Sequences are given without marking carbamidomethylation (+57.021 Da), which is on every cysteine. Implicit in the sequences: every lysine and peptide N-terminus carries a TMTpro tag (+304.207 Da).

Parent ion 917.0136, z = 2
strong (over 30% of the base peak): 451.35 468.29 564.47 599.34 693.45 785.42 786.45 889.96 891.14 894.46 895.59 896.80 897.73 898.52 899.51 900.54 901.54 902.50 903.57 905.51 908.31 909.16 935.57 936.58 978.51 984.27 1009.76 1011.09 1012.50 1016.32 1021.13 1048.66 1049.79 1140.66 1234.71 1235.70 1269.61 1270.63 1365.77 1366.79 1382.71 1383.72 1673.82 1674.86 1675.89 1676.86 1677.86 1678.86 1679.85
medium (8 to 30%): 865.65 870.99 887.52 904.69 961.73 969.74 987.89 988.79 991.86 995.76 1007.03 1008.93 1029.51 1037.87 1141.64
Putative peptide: YMWINQELK 99%
PTMs: only the fixed ones
Elemental formula: C73[13C]14H135N15[15N]4O21S
Error: -1.4 ppm
Explained intensity: 42%
Bond coverage: 8 of 8
Source protein: Kinesin-like protein KIF7 (KIF7, Q2M1P5)
Residues: 1200-1208
Species: Homo sapiens
Measured neutral mass: 1832.013 Da
Peak labels:
ion	m/z
y1	451.35
b1	468.29
y2	564.47
b2	599.34
y3	693.45
b3	785.42
b3 iso1	786.45
b4	898.52
prec-H2O++	908.31
y5	935.57
y5 iso1	936.58
b5	1012.50
y6	1048.66
y6 iso1	1049.79
b6	1140.66
b6 iso1	1141.64
y7	1234.71
y7 iso1	1235.70
b7	1269.61
b7 iso1	1270.63
y8	1365.77
y8 iso1	1366.79
b8	1382.71

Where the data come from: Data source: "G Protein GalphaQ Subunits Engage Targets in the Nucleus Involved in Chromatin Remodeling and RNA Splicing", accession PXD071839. Taxon: Homo sapiens. Experimental condition: strain: HEK293A; material: cells; extract: streptavidin pulldown of biotinylated proteins; multiplexed conditions: Galphaq(Q209L)-TurboID, Galphaq(wild type)-TurboID, TurboID-CaaX control. Proteins were subjected to digestion with trypsin. Spectra were acquired by CID fragmentation; the instrument was Orbitrap Fusion. Expect fragment mass errors of up to 0.5 m/z.